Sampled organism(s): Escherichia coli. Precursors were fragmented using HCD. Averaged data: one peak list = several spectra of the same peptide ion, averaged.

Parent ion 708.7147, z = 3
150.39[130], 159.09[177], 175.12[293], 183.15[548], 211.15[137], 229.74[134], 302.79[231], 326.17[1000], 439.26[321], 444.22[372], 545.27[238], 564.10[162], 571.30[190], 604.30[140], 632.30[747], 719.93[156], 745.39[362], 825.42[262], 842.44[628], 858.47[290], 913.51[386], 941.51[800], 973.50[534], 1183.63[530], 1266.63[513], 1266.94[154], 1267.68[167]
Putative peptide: RIE[Carboxy]QLTGVPIDIISTGPDR - confident
Modified residues: carboxylation on E3
Formula: C91H154N26O32
Share of listed intensity explained: 80%
Order not fixed by the main ion series: R1-Q4, L5-G7, P9-I10, G16-D18
Ion assignments: 326.17 internal PID, 941.51 b8, 632.30 y6, 842.44 b7, 183.15 internal PI-CO, 973.50 y9, 1183.63 y11, 913.51 a8, 444.22 y4, 745.39 y7, 439.26 internal PIDI, 175.12 y1, 858.47 y8, 825.42 b7-NH3, 545.27 y5, 571.30 b4, 211.15 internal PI